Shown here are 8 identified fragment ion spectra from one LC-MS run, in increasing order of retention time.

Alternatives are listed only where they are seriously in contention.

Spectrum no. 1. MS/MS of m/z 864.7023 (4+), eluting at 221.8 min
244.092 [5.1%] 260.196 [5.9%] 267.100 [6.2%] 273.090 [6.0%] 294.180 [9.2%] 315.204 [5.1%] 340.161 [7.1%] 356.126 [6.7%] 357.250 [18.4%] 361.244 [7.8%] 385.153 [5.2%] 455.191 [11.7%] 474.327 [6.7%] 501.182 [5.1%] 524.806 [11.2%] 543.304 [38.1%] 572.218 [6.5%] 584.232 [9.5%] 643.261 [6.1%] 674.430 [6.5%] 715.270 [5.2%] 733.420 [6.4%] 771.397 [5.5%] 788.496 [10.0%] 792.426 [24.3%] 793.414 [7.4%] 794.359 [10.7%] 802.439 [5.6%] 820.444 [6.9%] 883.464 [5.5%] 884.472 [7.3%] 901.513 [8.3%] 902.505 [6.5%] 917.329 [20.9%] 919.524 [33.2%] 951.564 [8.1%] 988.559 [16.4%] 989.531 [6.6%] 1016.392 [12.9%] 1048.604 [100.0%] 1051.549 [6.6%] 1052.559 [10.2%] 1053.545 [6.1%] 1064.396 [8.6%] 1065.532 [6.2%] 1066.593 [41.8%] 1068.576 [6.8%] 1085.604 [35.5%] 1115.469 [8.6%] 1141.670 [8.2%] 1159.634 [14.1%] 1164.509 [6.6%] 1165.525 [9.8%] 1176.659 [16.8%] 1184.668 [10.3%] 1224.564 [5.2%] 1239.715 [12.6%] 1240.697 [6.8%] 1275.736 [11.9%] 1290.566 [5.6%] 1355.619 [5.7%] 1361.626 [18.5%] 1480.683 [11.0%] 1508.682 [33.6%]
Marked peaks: y2 = 260.196; y3 = 361.244; y4 = 474.327; y7 = 788.496; y8 = 951.564; y9 = 1048.604; y9^2 = 524.806; y10 = 1176.659; y11 = 1275.736; b6 = 733.420; b7 = 820.444; b8 = 919.524; b9 = 1066.593; y10-17 = 1159.634; b7-18 = 802.439; b8-18 = 901.513; b8-17 = 902.505; int(PNQ) = 340.161; int(PNQD) = 455.191; int(PNQDE) = 584.232; int(PNQDEM) = 715.270
Candidate sequences:
#1 KLVQTYSVFPNQDEMSDVVVQPYNSLLTLK - 0.90

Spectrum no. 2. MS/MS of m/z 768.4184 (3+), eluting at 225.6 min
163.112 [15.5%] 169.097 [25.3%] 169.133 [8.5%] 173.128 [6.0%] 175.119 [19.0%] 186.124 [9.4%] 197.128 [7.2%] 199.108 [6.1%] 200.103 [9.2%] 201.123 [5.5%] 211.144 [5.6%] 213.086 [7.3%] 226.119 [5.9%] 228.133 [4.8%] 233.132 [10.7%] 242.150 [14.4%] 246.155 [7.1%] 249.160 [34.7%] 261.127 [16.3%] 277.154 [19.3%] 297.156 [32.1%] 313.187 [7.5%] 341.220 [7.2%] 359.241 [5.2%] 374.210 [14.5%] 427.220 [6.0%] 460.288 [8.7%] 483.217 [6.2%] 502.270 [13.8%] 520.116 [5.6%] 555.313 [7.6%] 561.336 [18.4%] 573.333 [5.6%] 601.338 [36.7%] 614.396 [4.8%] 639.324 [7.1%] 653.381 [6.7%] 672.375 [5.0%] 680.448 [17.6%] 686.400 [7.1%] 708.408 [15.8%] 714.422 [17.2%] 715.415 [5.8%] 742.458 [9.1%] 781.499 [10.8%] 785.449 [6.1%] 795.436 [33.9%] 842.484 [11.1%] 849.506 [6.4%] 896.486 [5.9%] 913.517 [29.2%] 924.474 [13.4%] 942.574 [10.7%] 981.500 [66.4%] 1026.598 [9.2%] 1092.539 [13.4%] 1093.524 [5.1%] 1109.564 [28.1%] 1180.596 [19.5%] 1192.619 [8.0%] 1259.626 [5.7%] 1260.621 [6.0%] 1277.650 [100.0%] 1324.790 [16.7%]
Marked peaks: y1 = 175.119; y2 = 246.155; y3 = 359.241; y4 = 460.288; y5 = 561.336; y6 = 708.408; y7 = 795.436; y8 = 924.474; y9 = 981.500; y10 = 1109.564; y11 = 1180.596; y12 = 1277.650; y12^2 = 639.324; b2 = 261.127; b3 = 374.210; b4 = 502.270; b5 = 601.338; b6 = 714.422; b7 = 842.484; b8 = 913.517; b9 = 1026.598; y10-17 = 1092.539; y12-17 = 1260.621; b2-64 = 197.128; b8-17 = 896.486; a2 = 233.132; int(PA) = 169.097; int(QA) = 200.103; int(LP) = 211.144; int(QV) = 228.133; int(LQ) = 242.150; int(PAQ) = 297.156; int(LQA) = 313.187; int(LQV) = 341.220; int(PAQGE) = 483.217
Candidate sequences:
#1 M[Oxidation]LLQVLQALPAQGESFTTLAR - 0.99

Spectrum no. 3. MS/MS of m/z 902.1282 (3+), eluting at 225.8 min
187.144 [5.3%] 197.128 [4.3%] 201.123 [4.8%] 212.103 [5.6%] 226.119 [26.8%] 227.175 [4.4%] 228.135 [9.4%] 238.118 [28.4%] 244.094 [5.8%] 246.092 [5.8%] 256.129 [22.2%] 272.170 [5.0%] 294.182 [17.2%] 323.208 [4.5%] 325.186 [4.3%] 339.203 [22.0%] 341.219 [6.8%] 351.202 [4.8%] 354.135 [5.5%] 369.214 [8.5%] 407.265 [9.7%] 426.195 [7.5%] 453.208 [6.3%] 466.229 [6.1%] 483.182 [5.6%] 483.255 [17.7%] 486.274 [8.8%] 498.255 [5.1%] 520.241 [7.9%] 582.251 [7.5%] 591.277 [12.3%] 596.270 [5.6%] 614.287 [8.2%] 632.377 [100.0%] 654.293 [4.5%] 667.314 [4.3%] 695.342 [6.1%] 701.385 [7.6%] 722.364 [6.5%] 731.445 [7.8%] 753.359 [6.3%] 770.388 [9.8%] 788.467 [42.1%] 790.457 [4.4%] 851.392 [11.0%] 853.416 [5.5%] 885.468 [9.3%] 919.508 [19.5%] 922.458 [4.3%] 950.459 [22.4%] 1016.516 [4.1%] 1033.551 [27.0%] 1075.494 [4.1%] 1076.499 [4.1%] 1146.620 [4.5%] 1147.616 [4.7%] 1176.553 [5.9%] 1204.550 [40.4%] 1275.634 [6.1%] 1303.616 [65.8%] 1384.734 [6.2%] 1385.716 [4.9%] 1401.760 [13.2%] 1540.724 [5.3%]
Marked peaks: y2 = 294.182; y3 = 407.265; y5 = 632.377; y6 = 731.445; y7 = 788.467; y8 = 919.508; y9 = 1033.551; y13 = 1401.760; y13^2 = 701.385; b11 = 1204.550; b12 = 1303.616; y9-17 = 1016.516; y13-17 = 1384.734; b5-18 = 520.241; b6-18 = 591.277; b15-18 = 1540.724; a11 = 1176.553; int(VP) = 197.128; int(PQ) = 226.119; int(LN) = 228.135; int(PSA-18) = 238.118; int(NM) = 246.092; int(PSA) = 256.129; int(VPQ) = 325.186; int(PQI) = 339.203; int(LPSA) = 369.214; int(SHEV) = 453.208; int(ESHE) = 483.182; int(PGTLN) = 483.255; int(PQIF) = 486.274; int(PSALE) = 498.255
Candidate sequences:
#1 [Gln->pyro-Glu]-QELPSALESHEVPGTLNMGVPQIFK - 0.99

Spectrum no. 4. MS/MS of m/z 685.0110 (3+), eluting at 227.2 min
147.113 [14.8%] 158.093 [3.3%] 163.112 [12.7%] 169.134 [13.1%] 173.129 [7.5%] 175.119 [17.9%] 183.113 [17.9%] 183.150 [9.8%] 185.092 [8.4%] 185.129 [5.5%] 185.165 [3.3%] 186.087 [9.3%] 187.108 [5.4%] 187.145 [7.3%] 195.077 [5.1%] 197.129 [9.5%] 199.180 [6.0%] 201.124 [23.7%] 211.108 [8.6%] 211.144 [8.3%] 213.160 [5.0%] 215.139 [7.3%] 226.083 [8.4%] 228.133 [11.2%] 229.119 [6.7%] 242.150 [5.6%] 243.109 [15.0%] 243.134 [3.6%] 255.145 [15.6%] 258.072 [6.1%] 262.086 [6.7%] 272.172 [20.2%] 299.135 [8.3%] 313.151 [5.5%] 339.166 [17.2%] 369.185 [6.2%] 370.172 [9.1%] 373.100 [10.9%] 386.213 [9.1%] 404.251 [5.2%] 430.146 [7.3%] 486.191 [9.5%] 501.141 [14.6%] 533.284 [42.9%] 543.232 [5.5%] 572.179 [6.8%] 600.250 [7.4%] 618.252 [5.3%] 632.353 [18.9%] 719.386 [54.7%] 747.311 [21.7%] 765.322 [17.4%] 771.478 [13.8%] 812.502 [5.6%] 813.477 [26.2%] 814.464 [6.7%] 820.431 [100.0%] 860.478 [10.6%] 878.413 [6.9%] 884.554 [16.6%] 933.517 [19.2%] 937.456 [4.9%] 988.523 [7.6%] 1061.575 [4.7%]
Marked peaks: y1 = 175.119; y2 = 272.172; y3 = 386.213; y4 = 533.284; y5 = 632.353; y6 = 719.386; y7 = 820.431; y8 = 933.517; y9 = 1061.575; b2 = 229.119; b5 = 618.252; b6 = 765.322; b7 = 878.413; y1-17 = 158.093; y2-17 = 255.145; y3-17 = 369.185; b2-18 = 211.108; b3-18 = 339.166; b5-18 = 600.250; b6-18 = 747.311; a2 = 201.124; int(SV) = 187.108; int(LT-28) = 187.145; int(LT-18) = 197.129; int(LT) = 215.139; int(VQ) = 228.133; int(QL) = 242.150; int(NQ) = 243.109; int(M[Oxidation]N) = 262.086
Candidate sequences:
#1 EVQM[Oxidation]NFLNQLTSVFNPR - 0.99

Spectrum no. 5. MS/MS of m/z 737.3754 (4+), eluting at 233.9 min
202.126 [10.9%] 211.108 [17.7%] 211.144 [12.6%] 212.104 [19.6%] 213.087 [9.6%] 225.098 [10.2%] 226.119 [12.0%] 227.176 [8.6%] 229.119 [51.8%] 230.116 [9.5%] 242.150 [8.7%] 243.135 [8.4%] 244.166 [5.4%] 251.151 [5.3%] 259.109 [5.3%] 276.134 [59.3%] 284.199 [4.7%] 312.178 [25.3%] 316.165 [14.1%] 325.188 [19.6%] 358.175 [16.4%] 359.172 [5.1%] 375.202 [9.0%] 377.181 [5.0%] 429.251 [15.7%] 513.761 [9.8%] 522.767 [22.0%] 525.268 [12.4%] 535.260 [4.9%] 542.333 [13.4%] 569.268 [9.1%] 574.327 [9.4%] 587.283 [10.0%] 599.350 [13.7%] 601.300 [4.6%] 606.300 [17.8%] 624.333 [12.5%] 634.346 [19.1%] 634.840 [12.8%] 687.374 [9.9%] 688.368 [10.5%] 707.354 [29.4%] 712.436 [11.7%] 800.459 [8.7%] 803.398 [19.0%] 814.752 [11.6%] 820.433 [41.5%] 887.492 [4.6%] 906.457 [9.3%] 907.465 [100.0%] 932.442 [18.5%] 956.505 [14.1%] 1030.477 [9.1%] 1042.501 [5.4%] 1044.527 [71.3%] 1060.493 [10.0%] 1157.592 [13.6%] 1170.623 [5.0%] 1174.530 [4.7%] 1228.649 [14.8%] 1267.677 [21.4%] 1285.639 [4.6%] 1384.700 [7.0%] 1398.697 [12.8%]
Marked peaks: y4 = 535.260; y5 = 606.300; y6 = 707.354; y7 = 820.433; y8 = 907.465; y9 = 1044.527; y9^2 = 522.767; y10 = 1157.592; y11 = 1228.649; y23^3 = 814.752; y24^2 = 1285.639; y25^3 = 906.457; b2 = 229.119; y7-17 = 803.398; y9-18^2 = 513.761; b2-18 = 211.108; b3-18 = 358.175; b5-18 = 587.283; b9-18 = 1030.477; int(HS) = 225.098; int(GLA) = 242.150; int(LH) = 251.151; int(FQ) = 276.134; int(FQT-18) = 359.172; int(VFQ) = 375.202; int(FQT) = 377.181
Candidate sequences:
#1 EVFQTASERVEAEGLAALHSLTAC[Carbamidomethyl]LSR isolated at M+1 - 0.90

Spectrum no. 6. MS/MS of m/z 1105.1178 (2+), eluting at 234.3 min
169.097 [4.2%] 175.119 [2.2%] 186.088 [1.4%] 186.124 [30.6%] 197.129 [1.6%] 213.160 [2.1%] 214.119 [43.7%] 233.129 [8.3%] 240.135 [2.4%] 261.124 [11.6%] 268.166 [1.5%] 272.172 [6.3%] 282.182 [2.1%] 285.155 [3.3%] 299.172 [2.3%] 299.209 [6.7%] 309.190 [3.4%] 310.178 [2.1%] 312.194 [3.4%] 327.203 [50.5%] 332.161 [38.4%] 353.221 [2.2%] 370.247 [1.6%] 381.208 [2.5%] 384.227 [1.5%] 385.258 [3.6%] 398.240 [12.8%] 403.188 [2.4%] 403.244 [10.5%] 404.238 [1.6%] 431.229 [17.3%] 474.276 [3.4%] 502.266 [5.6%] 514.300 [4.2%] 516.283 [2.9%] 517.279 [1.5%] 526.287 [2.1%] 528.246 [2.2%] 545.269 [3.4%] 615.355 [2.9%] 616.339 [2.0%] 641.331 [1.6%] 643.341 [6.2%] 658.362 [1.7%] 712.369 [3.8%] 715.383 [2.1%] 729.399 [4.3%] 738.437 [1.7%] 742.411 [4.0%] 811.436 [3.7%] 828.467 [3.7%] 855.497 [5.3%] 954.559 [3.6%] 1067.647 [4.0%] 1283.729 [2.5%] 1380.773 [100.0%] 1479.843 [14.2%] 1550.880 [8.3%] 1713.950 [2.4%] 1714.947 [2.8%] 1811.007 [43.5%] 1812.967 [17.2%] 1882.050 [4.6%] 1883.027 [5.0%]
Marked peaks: y1 = 175.119; y2 = 272.172; y3 = 385.258; y4 = 514.300; y5 = 643.341; y6 = 742.411; y7 = 855.497; y8 = 954.559; y9 = 1067.647; y11 = 1283.729; y12 = 1380.773; y13 = 1479.843; y14 = 1550.880; y15 = 1713.950; y16 = 1811.007; y17 = 1882.050; b2 = 214.119; b3 = 327.203; b4 = 398.240; b6 = 658.362; b7 = 729.399; b8 = 828.467; b3-18 = 309.190; b3-17 = 310.178; b6-17 = 641.331; b7-17 = 712.369; b8-17 = 811.436; a2 = 186.124; a3 = 299.209; a4 = 370.247; int(AP) = 169.097; int(VP) = 197.129; int(VL) = 213.160; int(PY-28) = 233.129; int(PY) = 261.124; int(AVP) = 268.166; int(LAP) = 282.182; int(APY) = 332.161; int(PYAV) = 431.229; int(PSELV) = 526.287; y15 M+1 = 1714.947
Candidate sequences:
#1 NVLAPYAVPSELVLVEEIPR isolated at M+1 - 0.90

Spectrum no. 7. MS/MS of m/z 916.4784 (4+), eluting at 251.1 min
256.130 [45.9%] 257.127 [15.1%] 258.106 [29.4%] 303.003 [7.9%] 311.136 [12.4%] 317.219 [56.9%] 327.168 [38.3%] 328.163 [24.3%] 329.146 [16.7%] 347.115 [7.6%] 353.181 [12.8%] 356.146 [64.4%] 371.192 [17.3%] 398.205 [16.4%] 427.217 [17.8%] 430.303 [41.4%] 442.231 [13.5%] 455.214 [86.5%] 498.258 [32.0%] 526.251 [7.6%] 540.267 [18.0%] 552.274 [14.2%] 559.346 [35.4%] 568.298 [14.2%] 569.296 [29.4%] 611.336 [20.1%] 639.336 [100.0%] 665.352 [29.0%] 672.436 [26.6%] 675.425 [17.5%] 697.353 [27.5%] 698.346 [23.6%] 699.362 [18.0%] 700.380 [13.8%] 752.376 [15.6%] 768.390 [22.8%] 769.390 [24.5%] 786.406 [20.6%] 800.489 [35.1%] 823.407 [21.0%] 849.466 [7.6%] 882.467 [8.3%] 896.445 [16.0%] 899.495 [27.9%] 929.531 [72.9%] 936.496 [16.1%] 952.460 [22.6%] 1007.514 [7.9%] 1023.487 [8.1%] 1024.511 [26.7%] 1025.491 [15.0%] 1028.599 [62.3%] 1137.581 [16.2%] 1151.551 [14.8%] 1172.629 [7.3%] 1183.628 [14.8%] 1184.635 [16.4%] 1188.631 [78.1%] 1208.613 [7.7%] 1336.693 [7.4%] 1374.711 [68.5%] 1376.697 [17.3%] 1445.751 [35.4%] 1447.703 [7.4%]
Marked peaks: y3 = 317.219; y4 = 430.303; y5 = 559.346; y6 = 672.436; y7 = 800.489; y8 = 929.531; y9 = 1028.599; y10 = 1188.631; y11 = 1374.711; y12 = 1445.751; b5 = 540.267; b6 = 639.336; b8 = 849.466; b9 = 936.496; int(EAQ-18) = 311.136; int(QAQ) = 328.163; int(EAQ) = 329.146; int(QEL-18) = 353.181; int(PEE) = 356.146; int(QEL) = 371.192; int(LAQE) = 442.231; int(PEEV) = 455.214; int(PLSAE) = 498.258; int(PLSAEA) = 569.296; int(PEEVPL) = 665.352
Candidate sequences:
#1 LAPEEVPLSAEAQAQQLAQELAWC[Carbamidomethyl]VEQLELGLK isolated at M+1 - 0.90

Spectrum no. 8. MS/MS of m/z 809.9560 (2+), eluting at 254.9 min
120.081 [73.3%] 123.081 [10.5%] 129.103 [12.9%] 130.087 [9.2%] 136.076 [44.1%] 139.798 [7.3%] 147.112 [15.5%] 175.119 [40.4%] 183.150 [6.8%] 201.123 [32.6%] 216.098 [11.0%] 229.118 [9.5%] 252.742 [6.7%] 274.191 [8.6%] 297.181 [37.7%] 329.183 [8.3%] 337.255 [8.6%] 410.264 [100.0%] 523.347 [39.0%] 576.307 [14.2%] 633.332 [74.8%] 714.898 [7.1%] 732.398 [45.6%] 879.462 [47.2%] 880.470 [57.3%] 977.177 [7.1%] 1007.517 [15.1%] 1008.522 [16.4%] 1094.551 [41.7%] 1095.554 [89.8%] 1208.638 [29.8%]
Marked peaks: y1 = 175.119; y2 = 274.191; y5 = 576.307; y6 = 633.332; y7 = 732.398; y8 = 879.462; y9 = 1008.522; y10 = 1095.554; y11 = 1208.638; int(LS) = 201.123; int(SQ) = 216.098; immonium F = 120.081
Candidate sequences:
#1 LALLLSQ[Deamidated]FVGSQSVR - 0.90

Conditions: Source species: Homo sapiens. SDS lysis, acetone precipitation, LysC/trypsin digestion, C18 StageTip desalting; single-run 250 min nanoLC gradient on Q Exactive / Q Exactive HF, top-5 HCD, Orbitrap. Conditions of this sample: material: cell line; strain: JHOS4. Proteins were proteolysed with trypsin. Method used for fragmentation: HCD.